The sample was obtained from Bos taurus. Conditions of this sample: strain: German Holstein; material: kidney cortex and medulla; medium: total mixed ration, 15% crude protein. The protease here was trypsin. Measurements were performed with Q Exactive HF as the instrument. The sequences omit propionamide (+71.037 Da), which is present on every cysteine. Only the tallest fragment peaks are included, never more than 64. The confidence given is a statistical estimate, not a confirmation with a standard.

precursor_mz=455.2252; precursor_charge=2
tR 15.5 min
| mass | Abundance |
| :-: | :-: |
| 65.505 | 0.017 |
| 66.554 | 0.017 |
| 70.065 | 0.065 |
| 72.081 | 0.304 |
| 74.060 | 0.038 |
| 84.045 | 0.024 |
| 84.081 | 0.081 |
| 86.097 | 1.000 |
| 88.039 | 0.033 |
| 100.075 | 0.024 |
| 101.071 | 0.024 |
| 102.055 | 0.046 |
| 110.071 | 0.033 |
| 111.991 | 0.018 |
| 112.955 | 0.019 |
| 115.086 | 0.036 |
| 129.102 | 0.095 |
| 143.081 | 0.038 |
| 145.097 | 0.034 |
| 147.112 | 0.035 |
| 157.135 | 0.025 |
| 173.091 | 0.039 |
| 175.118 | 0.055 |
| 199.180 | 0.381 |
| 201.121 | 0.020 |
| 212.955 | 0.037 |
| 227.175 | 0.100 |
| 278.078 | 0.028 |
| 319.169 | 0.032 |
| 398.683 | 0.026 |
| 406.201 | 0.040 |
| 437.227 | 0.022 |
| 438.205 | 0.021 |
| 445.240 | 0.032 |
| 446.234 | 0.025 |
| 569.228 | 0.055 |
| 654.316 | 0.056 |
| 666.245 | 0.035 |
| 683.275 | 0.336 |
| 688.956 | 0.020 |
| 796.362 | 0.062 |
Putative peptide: ILNM(diox)SSGR - 90%
Calculated monoisotopic mass: 908.4386 Da | Share of listed intensity explained: 63% | Bond coverage: 6 of 7 | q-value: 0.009 | Protein match: 3-hydroxyisobutyrate dehydrogenase, mitochondrial (HIBADH, Q2HJD7) | Taxon: Bos taurus | Measured neutral mass: 908.436 Da
Peak assignments:
175.118	y1
319.169	y3
406.201	y4
569.228	y5
683.275	y6
796.362	y7
398.683	y7^2
227.175	b2
666.245	y6-NH3
199.180	a2
278.078	int(NM(diox))
86.097	imm. L/I